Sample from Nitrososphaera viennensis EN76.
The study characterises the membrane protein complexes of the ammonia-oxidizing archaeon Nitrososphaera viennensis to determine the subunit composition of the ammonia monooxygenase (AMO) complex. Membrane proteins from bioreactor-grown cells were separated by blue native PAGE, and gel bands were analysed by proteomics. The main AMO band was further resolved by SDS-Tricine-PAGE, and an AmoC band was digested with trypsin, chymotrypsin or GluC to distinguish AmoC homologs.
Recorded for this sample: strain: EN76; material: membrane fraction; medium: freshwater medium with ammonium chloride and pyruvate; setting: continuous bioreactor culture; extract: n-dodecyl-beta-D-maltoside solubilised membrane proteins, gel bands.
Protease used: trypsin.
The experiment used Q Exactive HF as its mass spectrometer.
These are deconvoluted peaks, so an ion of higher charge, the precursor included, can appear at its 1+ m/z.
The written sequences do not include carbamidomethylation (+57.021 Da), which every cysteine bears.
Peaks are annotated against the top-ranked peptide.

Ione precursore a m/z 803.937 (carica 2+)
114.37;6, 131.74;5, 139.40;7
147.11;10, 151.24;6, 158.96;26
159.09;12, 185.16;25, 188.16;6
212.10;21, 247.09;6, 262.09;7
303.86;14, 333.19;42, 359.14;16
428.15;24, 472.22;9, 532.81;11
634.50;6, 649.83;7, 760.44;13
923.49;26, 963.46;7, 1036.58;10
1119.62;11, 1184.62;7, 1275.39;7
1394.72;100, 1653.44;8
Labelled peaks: y1 +K = 147.11, y2 +W = 333.19, y6 = 760.44, y7 +Y = 923.49, y8 +L = 1036.58, y11 +PNM[+15.9949] = 1394.72, y9-64 = 1119.62, a2 = 185.16, internal PN = 212.10, internal NM[+15.9949] = 262.09, internal PNM[+15.9949] = 359.14, internal PNM[+15.9949]L = 472.22, immonium W = 159.09
Proposed peptides: {"LVPNM[+15.9949]LYTNLVWK": "firm"}
Elemental formula: C76H119N17O19S
Monoisotopic mass: 1605.8589 Da
Matched intensity: 66%
Bond coverage: 6 of 12
Source protein: A-type ATP synthase subunit I (atpI, A0A060HN12)
Protein's organism: Nitrososphaera viennensis
Order not fixed by the main ion series: L1-V2, P3-M5, T8-V11